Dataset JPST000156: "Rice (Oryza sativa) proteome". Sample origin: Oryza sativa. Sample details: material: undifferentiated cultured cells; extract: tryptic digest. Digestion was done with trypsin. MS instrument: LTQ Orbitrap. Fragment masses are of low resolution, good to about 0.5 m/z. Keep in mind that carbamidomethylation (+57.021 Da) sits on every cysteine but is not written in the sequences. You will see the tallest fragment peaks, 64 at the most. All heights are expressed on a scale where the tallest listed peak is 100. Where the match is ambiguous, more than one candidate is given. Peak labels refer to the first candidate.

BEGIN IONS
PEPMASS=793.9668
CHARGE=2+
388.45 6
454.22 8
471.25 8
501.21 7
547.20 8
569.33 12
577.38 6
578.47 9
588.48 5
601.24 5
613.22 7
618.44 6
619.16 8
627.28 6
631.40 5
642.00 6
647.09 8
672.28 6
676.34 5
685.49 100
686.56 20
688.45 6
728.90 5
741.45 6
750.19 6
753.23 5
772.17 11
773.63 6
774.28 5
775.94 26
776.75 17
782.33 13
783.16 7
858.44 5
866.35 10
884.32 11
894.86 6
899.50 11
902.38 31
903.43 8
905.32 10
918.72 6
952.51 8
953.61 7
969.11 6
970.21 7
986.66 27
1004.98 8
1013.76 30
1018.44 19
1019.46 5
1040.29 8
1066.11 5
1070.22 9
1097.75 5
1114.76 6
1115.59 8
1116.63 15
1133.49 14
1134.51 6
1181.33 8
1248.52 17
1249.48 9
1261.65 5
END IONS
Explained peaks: y4 at 388.45, y5 +L at 501.21, y6 +S at 588.48, y7 +P at 685.49, y9 +TL at 899.50, y10 +S at 986.66, y11 +Q at 1114.76, y12 +F at 1261.65, y12^2 at 631.40, b5 at 601.24, b6 +S at 688.45, b8 +TL at 902.38, y11-NH3 at 1097.75, y7 isotope at 686.56, b8 isotope at 903.43
Leading candidate: LLVFQSTLPSLGVGR (confidence 0.99)
Modified residues: none
Theoretical neutral mass: 1585.9192 Da
Observed mass: 1585.919 Da
Order taken from the database: L1-V3, T7-L8, G12-R15